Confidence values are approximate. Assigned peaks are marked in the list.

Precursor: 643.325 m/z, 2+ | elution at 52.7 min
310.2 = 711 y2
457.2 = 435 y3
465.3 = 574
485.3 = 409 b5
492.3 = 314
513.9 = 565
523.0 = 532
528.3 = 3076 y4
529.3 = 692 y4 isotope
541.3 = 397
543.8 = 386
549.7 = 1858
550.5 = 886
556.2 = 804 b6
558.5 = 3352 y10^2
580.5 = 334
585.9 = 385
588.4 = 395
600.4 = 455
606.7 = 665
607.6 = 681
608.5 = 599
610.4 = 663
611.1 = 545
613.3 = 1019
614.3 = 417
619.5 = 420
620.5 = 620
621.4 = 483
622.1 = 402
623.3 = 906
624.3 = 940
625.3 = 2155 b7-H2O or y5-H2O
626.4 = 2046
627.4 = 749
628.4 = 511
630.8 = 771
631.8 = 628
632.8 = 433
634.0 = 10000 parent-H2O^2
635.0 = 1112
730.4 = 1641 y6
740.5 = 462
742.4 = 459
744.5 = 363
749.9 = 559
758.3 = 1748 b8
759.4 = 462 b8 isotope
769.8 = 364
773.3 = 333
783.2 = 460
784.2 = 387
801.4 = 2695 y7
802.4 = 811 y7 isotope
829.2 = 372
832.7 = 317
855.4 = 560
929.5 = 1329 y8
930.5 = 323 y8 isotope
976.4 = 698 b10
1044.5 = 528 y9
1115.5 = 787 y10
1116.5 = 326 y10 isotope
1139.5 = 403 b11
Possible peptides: {"AVADKASDAFYK": "very strong"}
Chemical formula: C58H88N14O19
Bond coverage: 9 of 11
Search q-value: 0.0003
Precursor neutral mass: 1284.635 Da
Residues whose order the peaks leave open: A1-V2, S7-D8

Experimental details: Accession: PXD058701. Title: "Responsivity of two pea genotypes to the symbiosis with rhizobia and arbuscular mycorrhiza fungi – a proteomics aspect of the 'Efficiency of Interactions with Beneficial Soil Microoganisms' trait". The sample material stems from Lathyrus oleraceus. Roots ground frozen, phenol extraction with methanol/ammonium acetate precipitation, TCEP/iodoacetamide, trypsin digestion, C18 stage-tip cleanup; label-free nanoLC (PepMap C18) DDA on LTQ-Orbitrap XL. The proteins had been digested by trypsin. Fragment ions were generated by CID. Expect fragment mass errors of up to 0.5 m/z.